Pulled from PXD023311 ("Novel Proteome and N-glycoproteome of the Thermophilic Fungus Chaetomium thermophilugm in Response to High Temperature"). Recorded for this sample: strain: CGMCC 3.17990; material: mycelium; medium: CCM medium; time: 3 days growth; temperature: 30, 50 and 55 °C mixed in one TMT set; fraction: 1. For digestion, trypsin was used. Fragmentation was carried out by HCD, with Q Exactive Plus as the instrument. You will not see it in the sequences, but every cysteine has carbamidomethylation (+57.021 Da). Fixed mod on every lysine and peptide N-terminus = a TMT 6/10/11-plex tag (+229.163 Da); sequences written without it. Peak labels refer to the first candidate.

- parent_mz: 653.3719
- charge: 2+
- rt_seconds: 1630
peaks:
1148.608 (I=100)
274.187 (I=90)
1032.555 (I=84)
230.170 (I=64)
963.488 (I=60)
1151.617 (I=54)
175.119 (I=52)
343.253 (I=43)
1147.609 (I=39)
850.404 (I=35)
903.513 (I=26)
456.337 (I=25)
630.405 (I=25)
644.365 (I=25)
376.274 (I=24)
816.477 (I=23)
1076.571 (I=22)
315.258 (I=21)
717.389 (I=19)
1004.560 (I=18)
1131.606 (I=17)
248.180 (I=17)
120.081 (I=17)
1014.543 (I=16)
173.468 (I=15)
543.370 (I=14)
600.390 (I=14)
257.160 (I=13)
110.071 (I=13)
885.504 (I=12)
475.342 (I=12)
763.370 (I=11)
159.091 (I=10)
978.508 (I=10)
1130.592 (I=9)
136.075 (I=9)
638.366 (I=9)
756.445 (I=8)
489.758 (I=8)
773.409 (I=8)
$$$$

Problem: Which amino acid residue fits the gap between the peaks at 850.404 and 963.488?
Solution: Peak-to-peak difference 113.084; matches leucine or isoleucine (L/I), residue mass 113.084.

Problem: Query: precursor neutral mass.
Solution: That works out to 1304.729 Da: (m/z − 1.00728) × 2.

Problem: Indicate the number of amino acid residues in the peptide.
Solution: Peptide length = 9 residues.

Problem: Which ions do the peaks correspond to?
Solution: {"175.119": "y1 +R", "274.187": "y2 +V", "763.370": "y6", "850.404": "y7 +S", "963.488": "y8 +L", "343.253": "b1 +L", "456.337": "b2 +L", "543.370": "b3 +S", "630.405": "b4 +S", "816.477": "b5 +W", "903.513": "b6 +S", "1032.555": "b7 +E", "257.160": "y2-NH3", "885.504": "b6-H2O", "1014.543": "b7-H2O", "315.258": "a1", "1004.560": "a7", "644.365": "precursor-H2O(2+)", "159.091": "W immonium", "230.170": "intact tag"}

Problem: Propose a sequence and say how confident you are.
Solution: {"LLSSWSEVR": "secure"}